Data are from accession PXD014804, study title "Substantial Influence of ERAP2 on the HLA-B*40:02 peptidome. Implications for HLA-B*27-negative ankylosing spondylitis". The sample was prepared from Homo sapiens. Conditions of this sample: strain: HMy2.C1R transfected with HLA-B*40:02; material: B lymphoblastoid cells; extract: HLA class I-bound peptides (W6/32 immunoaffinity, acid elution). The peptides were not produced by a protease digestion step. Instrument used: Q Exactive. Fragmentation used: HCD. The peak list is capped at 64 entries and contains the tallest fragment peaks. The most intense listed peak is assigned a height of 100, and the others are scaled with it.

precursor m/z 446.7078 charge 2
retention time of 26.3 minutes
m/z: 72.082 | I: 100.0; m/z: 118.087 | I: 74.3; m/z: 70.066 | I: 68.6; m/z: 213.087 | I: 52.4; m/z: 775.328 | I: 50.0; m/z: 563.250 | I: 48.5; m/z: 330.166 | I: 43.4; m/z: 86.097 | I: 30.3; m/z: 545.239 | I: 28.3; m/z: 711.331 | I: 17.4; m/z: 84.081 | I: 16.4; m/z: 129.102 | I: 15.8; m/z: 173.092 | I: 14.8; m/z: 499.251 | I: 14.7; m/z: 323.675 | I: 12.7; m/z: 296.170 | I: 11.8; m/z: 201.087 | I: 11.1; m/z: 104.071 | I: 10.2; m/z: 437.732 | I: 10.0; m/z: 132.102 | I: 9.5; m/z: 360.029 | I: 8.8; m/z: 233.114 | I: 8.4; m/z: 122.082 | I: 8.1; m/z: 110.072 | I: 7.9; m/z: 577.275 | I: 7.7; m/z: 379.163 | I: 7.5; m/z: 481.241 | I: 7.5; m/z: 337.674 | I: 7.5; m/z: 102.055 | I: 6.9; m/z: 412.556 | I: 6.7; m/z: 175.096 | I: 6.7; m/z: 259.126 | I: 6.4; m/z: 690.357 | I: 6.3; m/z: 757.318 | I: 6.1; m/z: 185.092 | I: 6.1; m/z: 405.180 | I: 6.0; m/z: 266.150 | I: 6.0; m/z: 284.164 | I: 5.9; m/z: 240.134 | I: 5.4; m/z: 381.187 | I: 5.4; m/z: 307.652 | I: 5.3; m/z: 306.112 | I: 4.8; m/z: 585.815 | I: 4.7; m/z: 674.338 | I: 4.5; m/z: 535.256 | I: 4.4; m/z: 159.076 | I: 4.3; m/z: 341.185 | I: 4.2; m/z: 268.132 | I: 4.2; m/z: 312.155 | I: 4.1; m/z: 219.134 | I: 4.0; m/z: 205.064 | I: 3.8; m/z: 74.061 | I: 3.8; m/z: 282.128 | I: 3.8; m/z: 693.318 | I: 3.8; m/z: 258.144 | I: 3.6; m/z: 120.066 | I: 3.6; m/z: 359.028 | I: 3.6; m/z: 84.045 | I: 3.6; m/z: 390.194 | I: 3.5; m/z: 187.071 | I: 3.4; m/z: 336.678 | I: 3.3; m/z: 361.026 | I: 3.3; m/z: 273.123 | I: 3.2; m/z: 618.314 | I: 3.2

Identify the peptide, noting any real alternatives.
KEM[Oxidation]GTPDV
Assignment confidence: 0.99

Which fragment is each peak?
- 70.07: Imm-P
- 72.08: Imm-V
- 74.06: Imm-T
- 84.05: Imm-E-H2O
- 84.08: Imm-K-NH3
- 102.06: Imm-E
- 118.09: y1
- 159.08: internal-GT
- 185.09: internal-PD-CO
- 205.06: internal-M[Oxidation]G
- 213.09: internal-PD
- 233.11: y2
- 240.13: b2-H2O
- 258.14: b2
- 273.12: b5-H2O²⁺
- 282.13: b5²⁺
- 306.11: internal-M[Oxidation]GT
- 312.16: y3-H2O
- 330.17: y3
- 341.19: b3-CH4SO
- 379.16: b7-H2O²⁺
- 405.18: b3
- 499.25: b5-CH4SO
- 535.26: a5
- 545.24: b5-H2O
- 563.25: b5
- 711.33: b7-CH4SO
- 757.32: b7-H2O
- 775.33: b7

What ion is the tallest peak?
At m/z 72.082: Imm-V, corresponding to the immonium ion of valine.

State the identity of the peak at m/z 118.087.
Assignment for m/z 118.087: y1, i.e. the last residue (V), charge 1+.

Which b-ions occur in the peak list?
b2, b3, b5 and b7.